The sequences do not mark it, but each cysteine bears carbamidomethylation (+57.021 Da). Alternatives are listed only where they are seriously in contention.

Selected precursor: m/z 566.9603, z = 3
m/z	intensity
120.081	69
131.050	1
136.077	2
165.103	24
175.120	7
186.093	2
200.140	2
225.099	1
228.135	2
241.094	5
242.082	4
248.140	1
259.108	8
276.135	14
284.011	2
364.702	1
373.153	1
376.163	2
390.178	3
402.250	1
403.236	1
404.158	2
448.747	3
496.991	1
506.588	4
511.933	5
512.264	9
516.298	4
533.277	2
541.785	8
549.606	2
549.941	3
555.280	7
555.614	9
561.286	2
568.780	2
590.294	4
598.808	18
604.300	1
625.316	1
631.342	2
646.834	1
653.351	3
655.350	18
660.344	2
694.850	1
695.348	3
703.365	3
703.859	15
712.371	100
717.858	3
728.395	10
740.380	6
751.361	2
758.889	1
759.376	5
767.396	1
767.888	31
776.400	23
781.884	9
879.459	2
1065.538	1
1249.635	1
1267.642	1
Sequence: FQNLNWRSHNNLR
Est. probability: 0.99
Competing matches: none
PTMs: none; Theoretical neutral mass: 1697.8499 Da; Precursor error: +5.4 ppm; Share of listed intensity explained: 72%; Protein: Opioid growth factor receptor (OGFR, Q9NZT2); Organism: Homo sapiens; Observed mass: 1697.859 Da; Order not shown by the fragments: H9-N10, N11-L12
Marked peaks: 175.120 y1; 402.250 y3; 653.351 y5; 740.380 y6; 448.747 y7^2; 541.785 y8^2; 598.808 y9^2; 655.350 y10^2; 712.371 y11^2; 776.400 y12^2; 276.135 b2; 390.178 b3; 879.459 y7-NH3; 1065.538 y8-NH3; 533.277 y8-NH3^2; 590.294 y9-NH3^2; 646.834 y10-NH3^2; 703.365 y11-H2O^2; 703.859 y11-NH3^2; 767.396 y12-H2O^2; 767.888 y12-NH3^2; 259.108 b2-NH3; 373.153 b3-NH3; 248.140 a2; 561.286 parent-NH3^3; 200.140 internal NL-CO; 225.099 internal SH; 228.135 internal NL; 120.081 imm. F

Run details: Sample from Homo sapiens. Proteins were subjected to digestion with trypsin. How were the ions fragmented? By HCD.